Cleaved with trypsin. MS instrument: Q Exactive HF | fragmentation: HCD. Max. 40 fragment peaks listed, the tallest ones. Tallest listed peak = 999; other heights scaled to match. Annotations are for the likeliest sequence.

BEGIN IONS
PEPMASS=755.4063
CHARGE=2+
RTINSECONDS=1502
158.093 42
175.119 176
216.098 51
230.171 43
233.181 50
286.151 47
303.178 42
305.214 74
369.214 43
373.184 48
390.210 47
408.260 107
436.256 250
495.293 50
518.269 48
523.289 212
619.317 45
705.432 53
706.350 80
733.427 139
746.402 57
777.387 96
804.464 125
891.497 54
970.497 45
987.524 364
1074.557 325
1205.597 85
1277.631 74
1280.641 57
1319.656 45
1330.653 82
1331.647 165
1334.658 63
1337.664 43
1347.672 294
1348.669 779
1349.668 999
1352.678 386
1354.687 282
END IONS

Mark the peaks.
y1 +R 175.119
y2 +Q 303.178
y3 +S 390.210
y4 +Q 518.269
y5 +T 619.317
y6 +S 706.350
y7 +A 777.387
y9 +PL 987.524
y10 +S 1074.557
b1 +[TMTpro]-M 436.256
b2 +S 523.289
b4 +PL 733.427
b5 +A 804.464
b6 +S 891.497
y1-NH3 158.093
y2-NH3 286.151
y3-NH3 373.184
y9-NH3 970.497
a1 408.260
a2 495.293
a4 705.432
parent-H2O++ 746.402
int. SPLA 369.214
cleaved tag 305.214

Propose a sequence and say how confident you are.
{"[TMTpro]-MSPLASTQSQR": "very strong, 99%"}

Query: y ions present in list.
y1, y2, y3, y4, y5, y6, y7, y9 and y10.

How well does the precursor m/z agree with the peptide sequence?
Calculated m/z: 755.4044; error: +2.6 ppm.

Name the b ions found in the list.
b1, b2, b4, b5 and b6.

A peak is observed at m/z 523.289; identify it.
That peak, m/z 523.289, is b2: the first 2 residues (MS), charge 1+.